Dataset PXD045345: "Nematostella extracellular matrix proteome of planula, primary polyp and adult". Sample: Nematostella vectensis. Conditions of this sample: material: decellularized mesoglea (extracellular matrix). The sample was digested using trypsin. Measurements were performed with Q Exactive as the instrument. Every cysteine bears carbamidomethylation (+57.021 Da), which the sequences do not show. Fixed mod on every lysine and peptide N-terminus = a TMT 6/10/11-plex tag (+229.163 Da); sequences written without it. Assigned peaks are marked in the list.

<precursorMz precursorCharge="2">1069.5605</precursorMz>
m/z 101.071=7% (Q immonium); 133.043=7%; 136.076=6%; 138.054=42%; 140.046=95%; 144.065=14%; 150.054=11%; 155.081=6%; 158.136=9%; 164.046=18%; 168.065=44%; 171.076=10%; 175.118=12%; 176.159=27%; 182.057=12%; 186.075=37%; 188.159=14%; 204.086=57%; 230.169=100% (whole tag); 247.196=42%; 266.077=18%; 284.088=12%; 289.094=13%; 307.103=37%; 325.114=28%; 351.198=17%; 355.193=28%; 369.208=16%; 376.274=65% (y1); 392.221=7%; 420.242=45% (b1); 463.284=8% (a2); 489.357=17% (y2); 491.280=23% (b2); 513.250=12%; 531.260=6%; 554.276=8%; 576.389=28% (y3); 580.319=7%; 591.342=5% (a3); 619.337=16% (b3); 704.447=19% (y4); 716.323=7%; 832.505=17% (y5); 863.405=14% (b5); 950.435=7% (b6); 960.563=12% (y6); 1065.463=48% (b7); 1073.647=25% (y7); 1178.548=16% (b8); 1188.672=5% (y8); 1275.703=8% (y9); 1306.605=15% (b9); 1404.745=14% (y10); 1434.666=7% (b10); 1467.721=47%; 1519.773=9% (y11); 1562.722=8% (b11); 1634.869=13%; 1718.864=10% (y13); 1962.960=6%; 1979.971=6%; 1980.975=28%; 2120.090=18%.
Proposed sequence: W(kyn)AQDESDLQQQSLK
ID confidence: 0.90
Alternative assignments: none found
Mods: oxidation to kynurenine on W1
Theoretical neutral mass: 2137.1057 Da
Mass error: +0.3 ppm
Share of listed intensity explained: 41%
Bonds covered: 13 of 13
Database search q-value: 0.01
Source protein: Spectrin beta chain (NEMVEDRAFT_v1g165235, A7S1C0)
Protein positions: 1108-1121
Organism: Nematostella vectensis
Measured neutral mass: 2137.106 Da
Order not fixed by the main ion series: none